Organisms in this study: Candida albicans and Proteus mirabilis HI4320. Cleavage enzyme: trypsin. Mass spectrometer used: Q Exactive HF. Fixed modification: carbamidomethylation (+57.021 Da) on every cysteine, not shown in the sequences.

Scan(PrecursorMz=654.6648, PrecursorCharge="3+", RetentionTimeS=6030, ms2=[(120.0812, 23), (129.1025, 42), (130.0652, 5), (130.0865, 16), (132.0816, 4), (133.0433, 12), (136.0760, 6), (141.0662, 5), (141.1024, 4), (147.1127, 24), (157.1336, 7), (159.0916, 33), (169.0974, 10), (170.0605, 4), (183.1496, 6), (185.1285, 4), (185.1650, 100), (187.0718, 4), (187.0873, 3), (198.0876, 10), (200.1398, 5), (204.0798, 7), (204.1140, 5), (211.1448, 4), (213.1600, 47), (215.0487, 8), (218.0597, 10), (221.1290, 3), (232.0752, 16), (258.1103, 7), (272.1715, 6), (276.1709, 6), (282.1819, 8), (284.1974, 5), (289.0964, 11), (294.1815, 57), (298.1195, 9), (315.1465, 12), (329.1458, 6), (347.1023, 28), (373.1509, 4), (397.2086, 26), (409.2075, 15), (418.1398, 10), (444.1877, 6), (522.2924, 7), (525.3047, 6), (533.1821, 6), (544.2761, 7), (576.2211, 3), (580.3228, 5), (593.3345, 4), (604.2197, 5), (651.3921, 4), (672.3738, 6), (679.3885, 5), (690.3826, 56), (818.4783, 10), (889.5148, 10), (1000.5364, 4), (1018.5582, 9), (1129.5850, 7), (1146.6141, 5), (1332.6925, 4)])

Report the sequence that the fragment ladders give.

Converting the precursor at m/z 654.6648 (3+) to neutral mass gives 1960.973 Da.

y series | from C-terminus | start H2O + H+ (19.018):
y1 147.1127: +128.0949 = K
y2 294.1815: +147.0688 = F
y3 409.2075: +115.0260 = D
y4 522.2924: +113.0849 = L/I
y5 593.3345: +71.0421 = A
y6 690.3826: +97.0481 = P
y7 818.4783: +128.0957 = K
y8 889.5148: +71.0365 = A
y9 1018.5582: +129.0434 = E
y10 1146.6141: +128.0559 = Q
y11 1332.6925: +186.0784 = W
MH+ - last y ion: 629.29 = an unresolved gap

The b ladder begins at 1.007 (a proton) and is read from the N-terminus:
b2 213.1600: +212.1527 = a mass that would fit L/I + V
b3 284.1974: +71.0374 = A

Between the cleavages of b 284.1974 and y 1332.6925, by the precursor mass: 346.10 = a mass that would fit C(+57.02) + W

That gives <gap 212.1527>A<gap 346.10>WQEAKPALDFK; these steps do not settle the rest. Each L may be isoleucine.

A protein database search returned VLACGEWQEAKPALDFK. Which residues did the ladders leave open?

212.1527: VL, 212.152 by calculation
346.10: C(cam)GE, 346.095 by calculation
Total: 1960.972 Da calculated, 1960.973 Da from the precursor.

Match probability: 0.99
What each peak is:
- y1, 147.1127
- y2, 294.1815
- y3, 409.2075
- y4, 522.2924
- y5, 593.3345
- y6, 690.3826
- y7, 818.4783
- y8, 889.5148
- y9, 1018.5582
- y10, 1146.6141
- y11, 1332.6925
- b2, 213.1600
- b3, 284.1974
- y1-H2O, 129.1025
- y1-NH3, 130.0865
- y2-H2O, 276.1709
- y6-H2O, 672.3738
- y10-NH3, 1129.5850
- a2, 185.1650
- PA-CO internal, 141.1024
- LA-CO internal, 157.1336
- PA internal, 169.0974
- LA internal, 185.1285
- GE internal, 187.0718
- AK internal, 200.1398
- AC-CO internal, 204.0798
- CG internal, 218.0597
- AC internal, 232.0752
- QE internal, 258.1103
- PAL internal, 282.1819
- ACG internal, 289.0964
- WQ internal, 315.1465
- QEA internal, 329.1458
- CGE internal, 347.1023
- GEW internal, 373.1509
- PALD internal, 397.2086
- ACGE internal, 418.1398
- EWQ internal, 444.1877
- CGEW internal, 533.1821
- PALDF internal, 544.2761
- imm F, 120.0812
- imm C(cam), 133.0433
- imm W, 159.0916